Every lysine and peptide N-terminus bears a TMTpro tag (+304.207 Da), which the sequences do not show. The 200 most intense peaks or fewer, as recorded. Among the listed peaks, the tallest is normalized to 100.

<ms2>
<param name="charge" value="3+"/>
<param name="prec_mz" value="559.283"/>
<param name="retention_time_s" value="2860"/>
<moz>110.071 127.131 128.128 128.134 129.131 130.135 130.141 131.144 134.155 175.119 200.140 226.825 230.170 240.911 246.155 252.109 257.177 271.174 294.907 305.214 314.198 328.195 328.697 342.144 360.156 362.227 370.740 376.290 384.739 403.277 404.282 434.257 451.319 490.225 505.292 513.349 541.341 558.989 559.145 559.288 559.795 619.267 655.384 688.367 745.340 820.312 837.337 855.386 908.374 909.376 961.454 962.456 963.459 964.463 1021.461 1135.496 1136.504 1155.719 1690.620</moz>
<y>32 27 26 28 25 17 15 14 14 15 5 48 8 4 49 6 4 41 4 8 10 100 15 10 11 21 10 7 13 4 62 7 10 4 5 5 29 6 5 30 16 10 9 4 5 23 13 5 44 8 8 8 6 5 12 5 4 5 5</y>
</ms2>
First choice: VHNLAW[Dioxidation]EEDAR, 90%
PTMs: dioxidation on W6; Formula: C66[13C]7H111N19[15N]2O24; Cleavages seen: 9 of 10; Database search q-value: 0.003; Neutral mass: 1674.827 Da
Ion assignments: 328.195 (b(3)++), 404.282 (b(1)+), 246.155 (y(2)+), 908.374 (y(7)+), 271.174 (b(2)++), 110.071 (immonium H), 541.341 (b(2)+), 128.134 (reporter), 127.131 (reporter), 128.128 (reporter), 129.131 (reporter), 820.312 (y(6)-NH3+), 130.135 (reporter), 130.141 (reporter), 175.119 (y(1)+), 328.697 (b(3)++ isotope), 134.155 (reporter), 131.144 (reporter), 837.337 (y(6)+), 384.739 (b(4)++), 1021.461 (y(8)+), 619.267 (y(5)+), 655.384 (b(3)+), 909.376 (y(7)+ isotope), 305.214 (whole tag), 376.290 (a(1)+), 252.109 (internal HN), 1135.496 (y(9)+), 513.349 (a(2)+), 490.225 (y(4)+), 1136.504 (y(9)+ isotope)

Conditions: Proteins were cut into peptides with trypsin. The mass spectrometer used for acquisition was Orbitrap Fusion Lumos.